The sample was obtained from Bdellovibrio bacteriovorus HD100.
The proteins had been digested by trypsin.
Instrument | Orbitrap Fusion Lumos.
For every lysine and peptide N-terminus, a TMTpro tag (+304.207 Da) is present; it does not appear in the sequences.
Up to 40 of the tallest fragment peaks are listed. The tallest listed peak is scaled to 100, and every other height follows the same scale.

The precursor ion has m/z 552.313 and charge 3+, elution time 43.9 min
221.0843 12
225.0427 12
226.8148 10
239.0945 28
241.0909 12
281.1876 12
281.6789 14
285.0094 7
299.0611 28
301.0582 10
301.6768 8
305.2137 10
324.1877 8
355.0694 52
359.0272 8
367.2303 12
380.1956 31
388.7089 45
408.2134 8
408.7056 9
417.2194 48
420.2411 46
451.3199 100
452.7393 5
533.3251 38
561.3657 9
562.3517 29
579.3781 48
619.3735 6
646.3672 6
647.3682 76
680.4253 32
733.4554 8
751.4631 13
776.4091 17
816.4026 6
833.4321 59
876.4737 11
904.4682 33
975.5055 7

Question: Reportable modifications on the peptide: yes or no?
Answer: None to report.

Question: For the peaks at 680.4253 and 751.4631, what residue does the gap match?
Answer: The residue matching the gap of 71.0378 is alanine (A), residue mass 71.0371.

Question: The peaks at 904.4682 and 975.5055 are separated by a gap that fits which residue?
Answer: That is a gap of 71.0373, so it matches alanine (A) (residue mass 71.0371).

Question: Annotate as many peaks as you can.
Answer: 281.6789 is y2-NH3²⁺ | 305.2137 is tag ion | 367.2303 is y4-H2O²⁺ | 420.2411 is b1 | 451.3199 is y1 | 533.3251 is b2 | 561.3657 is y2-H2O | 562.3517 is y2-NH3 | 579.3781 is y2 | 619.3735 is a3 | 647.3682 is b3 | 680.4253 is y3 | 733.4554 is y4-H2O | 751.4631 is y4 | 776.4091 is b4 | 816.4026 is b5-NH3 | 833.4321 is b5 | 876.4737 is a6 | 904.4682 is b6 | 975.5055 is b7

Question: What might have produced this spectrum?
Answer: DLNEGAATQK, very strong, 99%

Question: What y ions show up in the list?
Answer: y1, y2, y3 and y4.

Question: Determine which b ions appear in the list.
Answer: b1, b2, b3, b4, b5, b6 and b7.